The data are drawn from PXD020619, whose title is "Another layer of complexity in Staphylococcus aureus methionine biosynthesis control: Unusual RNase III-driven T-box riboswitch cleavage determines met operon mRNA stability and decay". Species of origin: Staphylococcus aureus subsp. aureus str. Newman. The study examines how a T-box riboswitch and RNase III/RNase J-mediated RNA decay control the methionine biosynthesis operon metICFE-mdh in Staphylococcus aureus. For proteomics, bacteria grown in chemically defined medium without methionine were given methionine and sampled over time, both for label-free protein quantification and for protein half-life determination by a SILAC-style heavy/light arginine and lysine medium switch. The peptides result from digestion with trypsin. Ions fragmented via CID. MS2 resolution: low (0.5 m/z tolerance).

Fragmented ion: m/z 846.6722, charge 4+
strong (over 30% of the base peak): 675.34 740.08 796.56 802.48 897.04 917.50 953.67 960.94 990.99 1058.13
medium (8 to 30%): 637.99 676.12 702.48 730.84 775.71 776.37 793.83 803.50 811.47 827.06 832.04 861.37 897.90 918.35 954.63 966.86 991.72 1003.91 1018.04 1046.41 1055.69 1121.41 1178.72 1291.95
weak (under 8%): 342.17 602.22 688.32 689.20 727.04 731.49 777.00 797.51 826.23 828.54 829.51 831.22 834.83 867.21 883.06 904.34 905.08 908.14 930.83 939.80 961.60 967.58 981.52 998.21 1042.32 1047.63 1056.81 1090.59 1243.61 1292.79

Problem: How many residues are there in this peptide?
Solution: A total of 29 residues.

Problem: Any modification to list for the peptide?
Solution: Yes, this peptide has a heavy SILAC label on K25 and a heavy SILAC label on R29.

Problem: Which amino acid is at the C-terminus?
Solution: Arginine (R)

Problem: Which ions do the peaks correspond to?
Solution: 637.99 b12++ | 675.34 y11++ | 702.48 b13++ | 740.08 y12++ | 775.71 b14++ | 796.56 y13++ | 802.48 b8 | 803.50 b8 isotope | 811.47 y6 | 897.04 b16++ | 917.50 y15++ | 953.67 b17++ | 990.99 y16++ | 1018.04 b18++ | 1055.69 y17++ | 1121.41 y18++ | 1178.72 y19++ | 1291.95 y21++

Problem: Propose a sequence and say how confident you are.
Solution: SHHNVGGLPEDMEFELIEPINTLFK[Label:13C(6)15N(2)]DEVR[Label:13C(6)15N(4)]
Est. probability: 0.99

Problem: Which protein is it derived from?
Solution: GMP synthase [glutamine-hydrolyzing] (guaA, A6QE71), residues 345 to 373.

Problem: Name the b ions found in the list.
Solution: b8, b12, b13, b14, b16, b17 and b18.